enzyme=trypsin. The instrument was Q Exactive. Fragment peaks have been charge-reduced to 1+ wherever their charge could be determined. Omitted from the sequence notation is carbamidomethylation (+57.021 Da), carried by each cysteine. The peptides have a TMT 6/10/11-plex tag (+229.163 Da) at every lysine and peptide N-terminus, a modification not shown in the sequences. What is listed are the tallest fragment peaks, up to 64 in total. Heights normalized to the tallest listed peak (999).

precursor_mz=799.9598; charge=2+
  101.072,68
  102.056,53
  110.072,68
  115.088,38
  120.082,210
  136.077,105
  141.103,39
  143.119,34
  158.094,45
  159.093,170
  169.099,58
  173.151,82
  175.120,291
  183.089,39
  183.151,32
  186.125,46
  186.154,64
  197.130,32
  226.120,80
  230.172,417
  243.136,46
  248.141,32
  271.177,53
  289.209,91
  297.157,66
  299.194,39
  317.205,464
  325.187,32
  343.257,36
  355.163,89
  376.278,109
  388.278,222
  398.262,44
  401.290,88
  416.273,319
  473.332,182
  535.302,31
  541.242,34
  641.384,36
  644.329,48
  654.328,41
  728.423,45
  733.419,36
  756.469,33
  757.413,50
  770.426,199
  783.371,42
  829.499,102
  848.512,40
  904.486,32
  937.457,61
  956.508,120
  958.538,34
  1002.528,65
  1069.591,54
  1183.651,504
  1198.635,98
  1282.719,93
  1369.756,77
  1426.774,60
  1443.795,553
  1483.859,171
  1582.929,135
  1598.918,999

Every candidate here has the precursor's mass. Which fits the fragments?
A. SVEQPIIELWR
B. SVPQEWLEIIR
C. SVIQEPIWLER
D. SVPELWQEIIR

Best fit: B

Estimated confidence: near certain
Fragment assignments: imm Q (101.072), imm E (102.056), y1-NH3 (158.094), imm W (159.093), y1 (175.120), intact tag (230.172), y2-NH3 (271.177), a1 (289.209), b1 (317.205), int(VPQ) (325.187), int(PQE) (355.163), a2 (388.278), b2-H2O (398.262), y3 (401.290), b2 (416.273), int(PQEW) (541.242), b4 (641.384), int(PQEWL) (654.328), b5 (770.426), int(PQEWLE) (783.371), y6 (829.499), b6 (956.508), y7 (958.538), b7 (1069.591), y9 (1183.651), b8 (1198.635), y10 (1282.719), p (1598.918)